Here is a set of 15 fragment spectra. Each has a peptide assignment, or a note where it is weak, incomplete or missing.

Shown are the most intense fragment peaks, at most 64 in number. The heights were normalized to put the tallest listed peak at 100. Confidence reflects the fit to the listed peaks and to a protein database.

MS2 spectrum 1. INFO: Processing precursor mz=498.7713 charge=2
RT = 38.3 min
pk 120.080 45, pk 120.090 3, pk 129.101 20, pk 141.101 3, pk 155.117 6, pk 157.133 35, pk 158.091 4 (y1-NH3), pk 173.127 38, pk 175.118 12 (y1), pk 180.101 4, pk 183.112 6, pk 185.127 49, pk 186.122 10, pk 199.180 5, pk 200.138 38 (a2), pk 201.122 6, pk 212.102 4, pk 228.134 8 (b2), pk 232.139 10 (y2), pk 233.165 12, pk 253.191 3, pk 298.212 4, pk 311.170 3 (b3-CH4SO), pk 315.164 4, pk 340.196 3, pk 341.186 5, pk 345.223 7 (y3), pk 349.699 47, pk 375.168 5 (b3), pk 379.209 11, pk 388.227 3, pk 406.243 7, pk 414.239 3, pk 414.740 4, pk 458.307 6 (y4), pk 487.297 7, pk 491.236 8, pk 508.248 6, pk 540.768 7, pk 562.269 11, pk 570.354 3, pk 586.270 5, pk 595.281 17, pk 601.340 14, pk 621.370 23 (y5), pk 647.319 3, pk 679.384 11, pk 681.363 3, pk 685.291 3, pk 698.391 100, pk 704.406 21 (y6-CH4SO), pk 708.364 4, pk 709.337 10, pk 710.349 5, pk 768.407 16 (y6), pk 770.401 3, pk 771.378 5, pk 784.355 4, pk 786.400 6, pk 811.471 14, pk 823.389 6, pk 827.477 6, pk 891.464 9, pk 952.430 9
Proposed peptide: NIM(+15.99)YLLGR selected as M+1 (prob. 0.90)
Monoisotopic mass: 994.5270 Da
Protein match: Nucleoporin_N domain-containing protein (npp-8, Q95Y15)
Residues: 260-267
Taxon: Caenorhabditis elegans

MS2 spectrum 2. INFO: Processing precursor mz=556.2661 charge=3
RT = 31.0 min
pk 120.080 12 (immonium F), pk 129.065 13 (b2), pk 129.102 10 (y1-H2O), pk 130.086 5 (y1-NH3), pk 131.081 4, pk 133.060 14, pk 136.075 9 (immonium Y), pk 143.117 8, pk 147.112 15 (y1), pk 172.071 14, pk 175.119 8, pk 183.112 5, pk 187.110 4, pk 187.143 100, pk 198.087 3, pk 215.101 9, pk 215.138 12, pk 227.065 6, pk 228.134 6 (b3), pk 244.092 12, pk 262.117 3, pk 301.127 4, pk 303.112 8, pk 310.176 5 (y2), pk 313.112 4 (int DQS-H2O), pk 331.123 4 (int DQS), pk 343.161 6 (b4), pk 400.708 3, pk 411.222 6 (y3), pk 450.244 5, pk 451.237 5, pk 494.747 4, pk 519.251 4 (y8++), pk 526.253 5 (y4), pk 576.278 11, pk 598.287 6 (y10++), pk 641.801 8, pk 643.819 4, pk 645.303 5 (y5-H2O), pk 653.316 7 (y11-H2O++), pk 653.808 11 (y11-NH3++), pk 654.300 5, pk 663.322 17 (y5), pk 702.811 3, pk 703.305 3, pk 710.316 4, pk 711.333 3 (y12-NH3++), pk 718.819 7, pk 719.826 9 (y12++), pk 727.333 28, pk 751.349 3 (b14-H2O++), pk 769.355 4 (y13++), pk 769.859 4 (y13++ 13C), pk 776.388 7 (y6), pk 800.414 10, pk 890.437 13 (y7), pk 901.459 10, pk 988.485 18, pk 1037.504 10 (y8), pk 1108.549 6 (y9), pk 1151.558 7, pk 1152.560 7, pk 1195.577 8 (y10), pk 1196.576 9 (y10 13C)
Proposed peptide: GAVDQSAFNIHDTYK selected as M+1 (prob. 0.99)
Monoisotopic mass: 1664.7794 Da
Protein match: Intersectin-1 (itsn-1, A0A0K3AS36)
Residues: 653-667
Taxon: Caenorhabditis elegans

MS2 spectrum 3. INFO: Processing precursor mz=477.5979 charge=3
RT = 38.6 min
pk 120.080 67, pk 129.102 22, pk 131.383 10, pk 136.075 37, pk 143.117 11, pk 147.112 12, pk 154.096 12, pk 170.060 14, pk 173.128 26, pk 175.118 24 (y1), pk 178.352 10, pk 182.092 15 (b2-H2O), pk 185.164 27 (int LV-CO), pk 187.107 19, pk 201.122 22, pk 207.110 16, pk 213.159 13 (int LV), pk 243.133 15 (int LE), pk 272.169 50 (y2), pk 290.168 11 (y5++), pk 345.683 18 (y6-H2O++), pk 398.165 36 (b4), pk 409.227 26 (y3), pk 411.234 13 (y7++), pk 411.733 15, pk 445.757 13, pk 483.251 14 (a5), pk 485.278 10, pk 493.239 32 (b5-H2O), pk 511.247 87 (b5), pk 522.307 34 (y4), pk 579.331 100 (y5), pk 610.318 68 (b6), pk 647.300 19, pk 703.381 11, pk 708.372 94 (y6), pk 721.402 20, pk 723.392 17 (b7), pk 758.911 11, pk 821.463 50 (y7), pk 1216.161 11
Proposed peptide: QAES(-18.01)LVLEGLHPR (prob. 0.50); or QAE(-18.01)SLVLEGLHPR (prob. 0.35); or other (prob. 0.15)
Protein match: T-complex protein 1 subunit zeta (cct-6, P46550)
Residues: 105-117
Taxon: Caenorhabditis elegans

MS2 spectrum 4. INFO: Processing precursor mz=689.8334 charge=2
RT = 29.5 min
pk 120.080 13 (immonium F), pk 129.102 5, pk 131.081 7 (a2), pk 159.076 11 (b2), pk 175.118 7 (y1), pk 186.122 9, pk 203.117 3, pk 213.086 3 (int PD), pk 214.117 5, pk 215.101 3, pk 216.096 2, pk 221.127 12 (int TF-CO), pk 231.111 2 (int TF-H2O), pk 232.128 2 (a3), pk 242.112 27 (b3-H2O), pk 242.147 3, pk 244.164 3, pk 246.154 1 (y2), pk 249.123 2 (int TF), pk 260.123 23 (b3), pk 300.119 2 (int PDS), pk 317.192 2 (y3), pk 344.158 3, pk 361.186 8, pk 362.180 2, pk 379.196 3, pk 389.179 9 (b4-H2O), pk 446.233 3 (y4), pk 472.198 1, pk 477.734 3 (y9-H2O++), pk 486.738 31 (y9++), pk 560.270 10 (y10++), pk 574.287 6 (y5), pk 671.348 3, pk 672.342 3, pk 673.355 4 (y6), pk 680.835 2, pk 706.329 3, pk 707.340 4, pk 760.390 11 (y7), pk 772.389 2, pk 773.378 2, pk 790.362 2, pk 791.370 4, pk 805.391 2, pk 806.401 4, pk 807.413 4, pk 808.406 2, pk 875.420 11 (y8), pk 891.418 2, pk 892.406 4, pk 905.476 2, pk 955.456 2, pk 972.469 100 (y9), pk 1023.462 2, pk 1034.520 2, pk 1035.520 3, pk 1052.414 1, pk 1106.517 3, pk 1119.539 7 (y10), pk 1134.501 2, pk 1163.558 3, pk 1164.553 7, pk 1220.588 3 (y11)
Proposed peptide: SATFPDSVQEAAR (prob. 0.99)
Monoisotopic mass: 1377.6525 Da
Precursor error: -0.2 ppm

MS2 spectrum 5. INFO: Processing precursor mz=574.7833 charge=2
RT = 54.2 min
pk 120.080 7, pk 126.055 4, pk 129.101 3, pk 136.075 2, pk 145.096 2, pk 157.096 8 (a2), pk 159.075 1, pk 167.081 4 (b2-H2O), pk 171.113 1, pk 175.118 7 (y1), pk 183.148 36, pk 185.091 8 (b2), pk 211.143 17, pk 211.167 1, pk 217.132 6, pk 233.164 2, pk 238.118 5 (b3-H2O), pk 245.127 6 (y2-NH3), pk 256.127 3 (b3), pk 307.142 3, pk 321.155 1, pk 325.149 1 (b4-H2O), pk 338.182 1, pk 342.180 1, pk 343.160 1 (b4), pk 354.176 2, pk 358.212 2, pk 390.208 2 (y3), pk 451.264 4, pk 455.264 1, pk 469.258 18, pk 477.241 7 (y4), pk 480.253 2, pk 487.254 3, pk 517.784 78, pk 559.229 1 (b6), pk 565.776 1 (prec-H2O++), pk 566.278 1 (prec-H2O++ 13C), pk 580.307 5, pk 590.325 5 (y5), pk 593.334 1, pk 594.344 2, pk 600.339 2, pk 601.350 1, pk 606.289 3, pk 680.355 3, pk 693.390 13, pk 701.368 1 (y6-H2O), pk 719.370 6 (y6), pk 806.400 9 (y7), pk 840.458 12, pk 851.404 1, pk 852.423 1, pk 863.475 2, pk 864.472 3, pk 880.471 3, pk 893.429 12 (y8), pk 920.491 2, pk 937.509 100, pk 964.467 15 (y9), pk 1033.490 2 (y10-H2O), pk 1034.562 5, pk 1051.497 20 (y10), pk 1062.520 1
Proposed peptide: PSASSELSQSR (prob. 0.99)
Monoisotopic mass: 1147.5469 Da
Precursor error: +4.5 ppm
Protein match: Vitellogenin-2 (vit-2, P05690)
Residues: 43-53
Taxon: Caenorhabditis elegans

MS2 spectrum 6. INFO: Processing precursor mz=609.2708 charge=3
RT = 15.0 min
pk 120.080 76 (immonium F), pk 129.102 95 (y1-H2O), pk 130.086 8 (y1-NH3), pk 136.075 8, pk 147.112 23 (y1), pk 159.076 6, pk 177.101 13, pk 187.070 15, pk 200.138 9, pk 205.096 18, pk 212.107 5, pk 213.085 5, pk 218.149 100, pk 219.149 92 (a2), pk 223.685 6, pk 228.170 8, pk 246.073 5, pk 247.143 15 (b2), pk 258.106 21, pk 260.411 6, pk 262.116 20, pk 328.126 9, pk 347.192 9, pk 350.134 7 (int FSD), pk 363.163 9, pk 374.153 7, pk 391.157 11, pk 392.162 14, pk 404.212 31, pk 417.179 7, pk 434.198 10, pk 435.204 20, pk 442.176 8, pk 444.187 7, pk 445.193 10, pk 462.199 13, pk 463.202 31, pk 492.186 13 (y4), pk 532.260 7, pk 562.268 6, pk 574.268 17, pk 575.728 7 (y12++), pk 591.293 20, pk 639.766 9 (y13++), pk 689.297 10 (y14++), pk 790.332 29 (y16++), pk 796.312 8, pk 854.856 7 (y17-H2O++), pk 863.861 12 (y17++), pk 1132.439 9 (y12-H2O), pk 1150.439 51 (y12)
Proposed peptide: VFSDVKPGTSSGGDHGC(+47.98)K (prob. 0.40); or other (prob. 0.60)

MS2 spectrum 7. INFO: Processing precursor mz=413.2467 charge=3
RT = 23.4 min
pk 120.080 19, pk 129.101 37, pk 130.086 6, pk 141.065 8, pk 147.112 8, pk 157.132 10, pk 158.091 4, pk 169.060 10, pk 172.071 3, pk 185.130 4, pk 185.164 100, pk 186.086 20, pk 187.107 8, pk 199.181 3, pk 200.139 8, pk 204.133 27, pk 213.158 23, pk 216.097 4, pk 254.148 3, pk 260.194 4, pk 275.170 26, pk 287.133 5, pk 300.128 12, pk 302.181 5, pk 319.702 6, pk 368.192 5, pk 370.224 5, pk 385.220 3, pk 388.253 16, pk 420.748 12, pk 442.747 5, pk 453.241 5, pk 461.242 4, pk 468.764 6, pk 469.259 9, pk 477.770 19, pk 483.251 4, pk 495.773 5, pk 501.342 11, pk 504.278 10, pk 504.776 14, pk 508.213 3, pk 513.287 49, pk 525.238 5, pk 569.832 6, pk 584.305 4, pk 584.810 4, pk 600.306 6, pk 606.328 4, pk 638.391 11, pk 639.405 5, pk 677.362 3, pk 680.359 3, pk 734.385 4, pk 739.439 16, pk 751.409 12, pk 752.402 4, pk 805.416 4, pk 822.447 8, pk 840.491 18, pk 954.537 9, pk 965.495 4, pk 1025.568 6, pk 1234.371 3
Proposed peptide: unassigned

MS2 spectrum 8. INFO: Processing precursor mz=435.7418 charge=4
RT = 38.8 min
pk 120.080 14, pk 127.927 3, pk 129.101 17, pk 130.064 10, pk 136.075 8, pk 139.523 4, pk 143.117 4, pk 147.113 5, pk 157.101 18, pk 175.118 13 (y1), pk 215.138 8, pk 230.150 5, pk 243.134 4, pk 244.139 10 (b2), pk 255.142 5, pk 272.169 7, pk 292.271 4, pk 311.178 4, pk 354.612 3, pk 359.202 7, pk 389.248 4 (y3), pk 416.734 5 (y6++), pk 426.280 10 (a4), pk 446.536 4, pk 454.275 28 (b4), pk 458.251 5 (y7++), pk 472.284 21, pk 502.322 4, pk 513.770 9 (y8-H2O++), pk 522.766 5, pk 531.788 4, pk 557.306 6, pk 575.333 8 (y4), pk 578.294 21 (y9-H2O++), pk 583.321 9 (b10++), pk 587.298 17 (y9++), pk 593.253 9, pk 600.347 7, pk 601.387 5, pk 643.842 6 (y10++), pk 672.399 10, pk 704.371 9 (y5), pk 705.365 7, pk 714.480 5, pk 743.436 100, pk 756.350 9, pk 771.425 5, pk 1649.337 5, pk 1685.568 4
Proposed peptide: RSPILEET(-18.01)KEWTLR (prob. 0.80); or RSPILE(-18.01)ETKEWTLR (prob. 0.05); or other (prob. 0.15)

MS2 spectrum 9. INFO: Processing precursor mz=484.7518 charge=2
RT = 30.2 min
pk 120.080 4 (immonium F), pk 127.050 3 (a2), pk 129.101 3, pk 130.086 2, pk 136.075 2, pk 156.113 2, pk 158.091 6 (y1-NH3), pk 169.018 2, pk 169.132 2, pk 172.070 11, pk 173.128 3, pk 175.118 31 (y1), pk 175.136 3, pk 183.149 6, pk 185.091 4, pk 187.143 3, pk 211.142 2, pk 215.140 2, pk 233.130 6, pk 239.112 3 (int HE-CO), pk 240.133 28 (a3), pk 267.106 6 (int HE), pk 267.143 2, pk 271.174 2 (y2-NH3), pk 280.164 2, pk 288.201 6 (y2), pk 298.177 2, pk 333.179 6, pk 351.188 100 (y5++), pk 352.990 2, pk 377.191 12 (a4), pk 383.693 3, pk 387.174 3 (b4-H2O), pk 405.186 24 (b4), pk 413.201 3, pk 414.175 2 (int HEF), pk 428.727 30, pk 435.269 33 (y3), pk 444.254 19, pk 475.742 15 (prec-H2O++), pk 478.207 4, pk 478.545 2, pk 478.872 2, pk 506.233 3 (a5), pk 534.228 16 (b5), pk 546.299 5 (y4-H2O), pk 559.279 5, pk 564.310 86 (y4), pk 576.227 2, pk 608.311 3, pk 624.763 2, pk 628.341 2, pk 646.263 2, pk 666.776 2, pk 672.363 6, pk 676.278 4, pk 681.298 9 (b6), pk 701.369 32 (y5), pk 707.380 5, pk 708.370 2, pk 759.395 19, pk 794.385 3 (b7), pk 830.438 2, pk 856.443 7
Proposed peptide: D(-18.01)GIHEFLR (prob. 0.85); or other (prob. 0.15)
Monoisotopic mass: 967.4876 Da
Precursor error: +1.5 ppm
Protein match: Protein disulfide-isomerase A6 homolog (pdi-6, Q11067)
Residues: 382-389
Taxon: Caenorhabditis elegans

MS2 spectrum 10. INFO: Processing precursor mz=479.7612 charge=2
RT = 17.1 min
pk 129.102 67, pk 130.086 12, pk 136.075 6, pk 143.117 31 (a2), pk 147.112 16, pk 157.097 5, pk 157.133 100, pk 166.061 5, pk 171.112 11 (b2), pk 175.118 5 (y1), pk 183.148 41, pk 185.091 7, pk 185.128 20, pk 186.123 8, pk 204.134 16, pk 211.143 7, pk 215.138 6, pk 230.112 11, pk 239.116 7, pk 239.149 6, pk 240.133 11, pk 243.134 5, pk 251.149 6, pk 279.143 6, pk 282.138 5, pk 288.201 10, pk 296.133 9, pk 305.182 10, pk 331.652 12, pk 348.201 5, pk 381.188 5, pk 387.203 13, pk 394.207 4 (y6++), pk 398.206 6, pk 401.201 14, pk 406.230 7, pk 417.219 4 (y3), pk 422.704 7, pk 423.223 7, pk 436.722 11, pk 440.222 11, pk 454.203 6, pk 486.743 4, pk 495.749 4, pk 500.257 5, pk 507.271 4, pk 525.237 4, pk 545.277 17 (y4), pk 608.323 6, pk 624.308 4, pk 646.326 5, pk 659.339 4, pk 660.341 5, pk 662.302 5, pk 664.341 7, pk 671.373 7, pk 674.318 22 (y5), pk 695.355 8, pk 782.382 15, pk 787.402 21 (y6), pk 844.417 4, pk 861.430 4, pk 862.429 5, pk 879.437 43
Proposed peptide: GILEQQNR selected as M+1 (prob. 0.80); or other (prob. 0.20)

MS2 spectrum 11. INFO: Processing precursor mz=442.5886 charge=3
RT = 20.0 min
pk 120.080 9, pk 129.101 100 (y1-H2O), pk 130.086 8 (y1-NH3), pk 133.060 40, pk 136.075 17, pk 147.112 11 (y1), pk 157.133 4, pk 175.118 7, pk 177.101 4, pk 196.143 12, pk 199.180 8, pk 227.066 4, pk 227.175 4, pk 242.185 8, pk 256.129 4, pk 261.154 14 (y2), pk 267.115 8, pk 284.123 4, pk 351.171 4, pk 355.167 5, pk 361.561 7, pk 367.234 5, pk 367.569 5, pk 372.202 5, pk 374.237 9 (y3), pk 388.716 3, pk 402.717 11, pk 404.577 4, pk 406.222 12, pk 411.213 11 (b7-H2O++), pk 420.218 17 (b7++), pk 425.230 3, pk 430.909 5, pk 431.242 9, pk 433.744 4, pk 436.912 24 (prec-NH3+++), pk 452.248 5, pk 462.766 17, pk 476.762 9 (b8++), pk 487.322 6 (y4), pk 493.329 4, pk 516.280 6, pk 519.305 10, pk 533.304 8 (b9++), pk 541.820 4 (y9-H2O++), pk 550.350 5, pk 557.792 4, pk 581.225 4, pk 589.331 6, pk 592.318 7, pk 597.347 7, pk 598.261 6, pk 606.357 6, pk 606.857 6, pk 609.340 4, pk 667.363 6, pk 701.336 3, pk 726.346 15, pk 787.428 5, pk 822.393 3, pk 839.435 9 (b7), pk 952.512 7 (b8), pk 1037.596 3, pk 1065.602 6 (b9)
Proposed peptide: QPQTRLN(+0.98)IINK (prob. 0.70); or QPQ(+0.98)TRLNIINK (prob. 0.10); or Q(+0.98)PQTRLNIINK (prob. 0.05)

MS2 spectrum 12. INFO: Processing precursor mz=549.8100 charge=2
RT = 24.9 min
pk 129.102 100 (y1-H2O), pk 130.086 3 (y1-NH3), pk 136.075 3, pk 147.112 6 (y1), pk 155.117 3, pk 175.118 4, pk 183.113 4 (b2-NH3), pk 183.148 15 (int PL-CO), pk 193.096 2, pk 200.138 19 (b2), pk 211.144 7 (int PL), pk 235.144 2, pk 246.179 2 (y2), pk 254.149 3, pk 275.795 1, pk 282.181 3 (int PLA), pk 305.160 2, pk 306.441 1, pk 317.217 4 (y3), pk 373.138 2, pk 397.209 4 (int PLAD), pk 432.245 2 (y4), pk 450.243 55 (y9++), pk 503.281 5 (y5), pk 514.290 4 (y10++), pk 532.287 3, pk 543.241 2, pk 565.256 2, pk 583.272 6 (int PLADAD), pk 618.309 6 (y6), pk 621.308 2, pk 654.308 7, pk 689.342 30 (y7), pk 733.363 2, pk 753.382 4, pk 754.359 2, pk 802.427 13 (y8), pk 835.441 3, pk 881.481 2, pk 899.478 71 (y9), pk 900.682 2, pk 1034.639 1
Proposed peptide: AKPLADADAVK (prob. 0.99)
Monoisotopic mass: 1097.6081 Da
Precursor error: -2.4 ppm
Protein match: Protein disulfide-isomerase 2 (pdi-2, Q17770)
Residues: 133-143
Taxon: Caenorhabditis elegans

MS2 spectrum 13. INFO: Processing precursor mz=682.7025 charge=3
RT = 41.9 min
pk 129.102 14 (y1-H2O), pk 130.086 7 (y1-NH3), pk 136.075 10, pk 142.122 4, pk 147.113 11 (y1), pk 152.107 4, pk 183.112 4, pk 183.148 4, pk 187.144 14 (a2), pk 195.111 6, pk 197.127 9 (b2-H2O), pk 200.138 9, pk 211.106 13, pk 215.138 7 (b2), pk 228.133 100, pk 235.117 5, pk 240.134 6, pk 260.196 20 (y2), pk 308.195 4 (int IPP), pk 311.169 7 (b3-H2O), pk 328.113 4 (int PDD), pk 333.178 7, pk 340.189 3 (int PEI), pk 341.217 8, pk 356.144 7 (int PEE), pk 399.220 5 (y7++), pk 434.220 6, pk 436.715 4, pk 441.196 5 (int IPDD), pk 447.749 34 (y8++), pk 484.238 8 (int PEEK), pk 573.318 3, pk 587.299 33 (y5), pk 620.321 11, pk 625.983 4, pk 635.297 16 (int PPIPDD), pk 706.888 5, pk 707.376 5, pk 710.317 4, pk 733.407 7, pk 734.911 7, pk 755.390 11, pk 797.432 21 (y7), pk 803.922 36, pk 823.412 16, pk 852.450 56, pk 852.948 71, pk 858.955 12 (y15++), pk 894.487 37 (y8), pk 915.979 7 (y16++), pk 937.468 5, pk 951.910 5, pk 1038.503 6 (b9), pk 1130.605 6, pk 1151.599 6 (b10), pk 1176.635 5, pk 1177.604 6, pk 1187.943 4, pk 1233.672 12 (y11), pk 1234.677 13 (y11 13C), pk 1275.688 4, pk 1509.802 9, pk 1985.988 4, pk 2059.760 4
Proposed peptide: LTNPEEKPEIPPIPDDIK selected as M+1 (prob. 0.99)
Monoisotopic mass: 2044.0728 Da
Protein match: Cell death abnormality protein 12 (ced-12, Q8STE5)
Residues: 708-725
Taxon: Caenorhabditis elegans

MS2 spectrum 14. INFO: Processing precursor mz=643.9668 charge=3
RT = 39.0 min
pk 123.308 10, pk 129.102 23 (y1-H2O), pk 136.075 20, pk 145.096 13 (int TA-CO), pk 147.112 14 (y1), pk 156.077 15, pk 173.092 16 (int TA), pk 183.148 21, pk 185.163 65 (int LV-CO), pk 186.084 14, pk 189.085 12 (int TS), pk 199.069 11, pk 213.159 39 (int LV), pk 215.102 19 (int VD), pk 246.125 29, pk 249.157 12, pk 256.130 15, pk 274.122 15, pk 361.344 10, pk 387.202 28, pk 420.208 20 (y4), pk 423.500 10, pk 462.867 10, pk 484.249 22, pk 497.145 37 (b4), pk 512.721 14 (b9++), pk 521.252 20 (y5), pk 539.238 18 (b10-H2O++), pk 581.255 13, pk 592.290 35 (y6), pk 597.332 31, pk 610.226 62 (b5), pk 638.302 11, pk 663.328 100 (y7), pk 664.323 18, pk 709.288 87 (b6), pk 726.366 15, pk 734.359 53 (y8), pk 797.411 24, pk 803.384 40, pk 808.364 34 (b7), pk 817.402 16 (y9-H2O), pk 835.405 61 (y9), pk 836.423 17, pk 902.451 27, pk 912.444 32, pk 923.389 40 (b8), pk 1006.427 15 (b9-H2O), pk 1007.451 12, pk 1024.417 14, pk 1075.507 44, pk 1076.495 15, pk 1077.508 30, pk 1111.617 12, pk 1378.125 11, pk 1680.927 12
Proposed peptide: C(+39.99)HDTLVVDTATAAATSGEK (prob. 0.70); or other (prob. 0.30)

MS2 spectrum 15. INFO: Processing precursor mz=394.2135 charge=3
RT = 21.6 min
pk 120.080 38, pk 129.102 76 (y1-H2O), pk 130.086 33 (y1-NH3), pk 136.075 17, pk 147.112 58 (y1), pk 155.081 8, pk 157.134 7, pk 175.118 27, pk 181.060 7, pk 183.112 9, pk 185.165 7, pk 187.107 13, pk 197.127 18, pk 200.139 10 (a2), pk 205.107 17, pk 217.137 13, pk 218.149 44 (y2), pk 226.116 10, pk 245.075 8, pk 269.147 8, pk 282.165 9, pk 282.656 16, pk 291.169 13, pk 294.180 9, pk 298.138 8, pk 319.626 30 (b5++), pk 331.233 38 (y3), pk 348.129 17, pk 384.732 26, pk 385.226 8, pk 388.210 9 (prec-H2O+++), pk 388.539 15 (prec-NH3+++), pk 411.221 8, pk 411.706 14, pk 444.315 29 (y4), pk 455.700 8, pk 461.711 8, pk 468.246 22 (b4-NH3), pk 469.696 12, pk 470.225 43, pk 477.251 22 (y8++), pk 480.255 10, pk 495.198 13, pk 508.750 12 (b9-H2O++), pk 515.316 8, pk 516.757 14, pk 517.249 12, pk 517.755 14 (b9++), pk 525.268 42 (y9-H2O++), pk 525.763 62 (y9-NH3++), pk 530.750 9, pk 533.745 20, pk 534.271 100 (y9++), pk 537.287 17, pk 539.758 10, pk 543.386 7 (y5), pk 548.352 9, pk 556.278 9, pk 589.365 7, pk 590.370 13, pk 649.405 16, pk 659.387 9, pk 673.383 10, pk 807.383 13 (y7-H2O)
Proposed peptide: LNKEDVIIAK and a calcium ion in place of two protons (+37.947 Da), position not fixed by the fragments (prob. 0.90)
Protein match: Protein disulfide-isomerase (pdi-3, G5ED07)
Residues: 409-418
Taxon: Caenorhabditis elegans

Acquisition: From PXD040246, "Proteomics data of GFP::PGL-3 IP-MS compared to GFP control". Species of origin: Caenorhabditis elegans. Conditions of this sample: material: embryos; treatment: heat stress (26 °C); extract: GFP-Trap immunoprecipitation. Protease used: trypsin. Setup: Orbitrap Exploris 480, HCD.